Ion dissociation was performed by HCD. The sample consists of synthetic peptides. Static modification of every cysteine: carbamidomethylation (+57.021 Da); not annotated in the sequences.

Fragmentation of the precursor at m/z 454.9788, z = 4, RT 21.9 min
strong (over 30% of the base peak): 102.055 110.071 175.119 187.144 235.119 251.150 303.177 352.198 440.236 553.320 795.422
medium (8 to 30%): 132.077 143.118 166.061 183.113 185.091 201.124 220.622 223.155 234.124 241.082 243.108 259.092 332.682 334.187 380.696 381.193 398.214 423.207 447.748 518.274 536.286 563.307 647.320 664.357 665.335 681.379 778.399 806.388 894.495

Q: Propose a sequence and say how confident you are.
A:
1. TLHPSEEEVNQLHQR (0.99)

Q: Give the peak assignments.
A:
175.119 y1
303.177 y2
440.236 y3
220.622 y3++
553.320 y4
681.379 y5
795.422 y6
398.214 y6++
894.495 y7
447.748 y7++
352.198 b3
536.286 b5
423.207 y3-NH3
664.357 y5-NH3
332.682 y5-NH3++
778.399 y6-NH3
334.187 b3-H2O
518.274 b5-H2O
647.320 b6-H2O
187.144 a2
185.091 PS internal
223.155 LH-CO internal
235.119 HP internal
241.082 EE-H2O internal
243.108 NQ internal
251.150 LH internal
259.092 EE internal
102.055 immonium E
110.071 immonium H

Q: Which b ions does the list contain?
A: b3 and b5.

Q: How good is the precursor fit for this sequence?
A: The error is -0.2 ppm, given a calculated m/z of 454.9789.

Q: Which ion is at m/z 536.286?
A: m/z 536.286 = b5; the first 5 residues (TLHPS), charge 1+.

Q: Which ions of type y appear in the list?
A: y1, y2, y3, y4, y5, y6 and y7.